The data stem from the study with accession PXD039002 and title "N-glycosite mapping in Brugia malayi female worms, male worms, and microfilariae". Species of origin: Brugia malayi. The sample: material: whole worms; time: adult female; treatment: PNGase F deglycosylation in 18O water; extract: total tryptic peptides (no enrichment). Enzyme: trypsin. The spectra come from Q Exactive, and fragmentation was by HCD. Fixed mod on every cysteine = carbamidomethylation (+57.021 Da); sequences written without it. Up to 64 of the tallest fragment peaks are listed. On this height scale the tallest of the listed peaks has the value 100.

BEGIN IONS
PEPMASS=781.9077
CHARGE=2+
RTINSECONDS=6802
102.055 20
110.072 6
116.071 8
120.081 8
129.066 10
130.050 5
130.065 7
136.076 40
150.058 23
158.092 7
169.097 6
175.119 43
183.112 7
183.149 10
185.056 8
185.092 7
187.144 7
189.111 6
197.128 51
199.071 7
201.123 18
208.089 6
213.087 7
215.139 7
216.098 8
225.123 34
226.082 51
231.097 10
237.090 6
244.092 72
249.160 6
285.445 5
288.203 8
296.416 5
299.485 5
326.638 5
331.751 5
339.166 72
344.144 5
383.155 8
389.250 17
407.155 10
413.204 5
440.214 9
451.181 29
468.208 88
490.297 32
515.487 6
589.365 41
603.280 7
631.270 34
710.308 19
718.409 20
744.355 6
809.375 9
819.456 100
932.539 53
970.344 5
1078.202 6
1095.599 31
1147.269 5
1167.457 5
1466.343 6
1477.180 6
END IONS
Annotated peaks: 102.055 = Imm-E, 136.076 = Imm-Y, 158.092 = y1-NH3+, 175.119 = y1+, 183.112 = internal VT-H2O, 187.144 = internal IT-CO, 197.128 = a2+, 201.123 = internal VT, 213.087 = internal TE-H2O, 215.139 = internal IT, 216.098 = internal NE-CO, 225.123 = b2+, 226.082 = internal NE-H2O, 231.097 = internal TE, 244.092 = internal NE, 288.203 = y2+, 339.166 = b3+, 389.250 = y3+, 407.155 = internal NEY, 440.214 = a4+, 451.181 = b4-NH3+, 468.208 = b4+, 490.297 = y4+, 589.365 = y5+, 603.280 = a5+, 631.270 = b5+, 718.409 = y6+, 744.355 = b6+, 819.456 = y7+, 932.539 = y8+, 1095.599 = y9+
Peptide: (pyro)-QINEYITEVTTIR
Probability: 0.99
Modified residues: cyclisation to pyroglutamate on the N-terminus | Error: +1.3 ppm | Matched intensity: 80% | Observed mass: 1561.801 Da | Residues whose order the peaks leave open: Q1-I2